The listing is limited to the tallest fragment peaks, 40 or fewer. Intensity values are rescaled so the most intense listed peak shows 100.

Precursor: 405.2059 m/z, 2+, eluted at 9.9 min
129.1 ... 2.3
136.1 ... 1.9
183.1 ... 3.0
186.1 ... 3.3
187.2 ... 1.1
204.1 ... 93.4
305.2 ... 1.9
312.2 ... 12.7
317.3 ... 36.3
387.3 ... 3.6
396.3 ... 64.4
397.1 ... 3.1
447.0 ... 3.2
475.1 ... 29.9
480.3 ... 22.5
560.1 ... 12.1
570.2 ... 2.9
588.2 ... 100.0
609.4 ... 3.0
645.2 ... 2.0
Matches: {"EAEYIGK": "99%"}
Modifications: none
Calculated monoisotopic mass: 808.3967 Da
Matched intensity: 93%
Backbone bonds with an ion: 4 of 6
From protein: Uncharacterized protein (A0A8W8M9W7)
Position in protein: 335-341
Precursor neutral mass: 808.397 Da
Peaks accounted for: 129.1 is y1-H2O; 136.1 is Imm-Y; 183.1 is b2-H2O; 186.1 is y2-H2O; 204.1 is y2; 312.2 is b3-H2O; 317.3 is y3; 396.3 is parent-H2O(2+); 475.1 is b4-H2O; 480.3 is y4; 588.2 is b5-H2O; 609.4 is y5

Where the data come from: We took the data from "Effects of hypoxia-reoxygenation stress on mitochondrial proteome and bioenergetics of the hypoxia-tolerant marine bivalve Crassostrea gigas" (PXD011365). The sample was taken from Magallana gigas. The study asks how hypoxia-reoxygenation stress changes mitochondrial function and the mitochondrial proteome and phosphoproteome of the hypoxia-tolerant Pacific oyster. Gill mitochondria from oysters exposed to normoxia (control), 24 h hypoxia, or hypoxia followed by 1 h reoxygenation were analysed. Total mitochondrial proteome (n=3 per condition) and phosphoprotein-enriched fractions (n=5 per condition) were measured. Sample details: material: gill mitochondria. Protease for the digest: trypsin. The spectra were recorded with CID fragmentation. The fragment scans are low resolution (about ±0.5 m/z).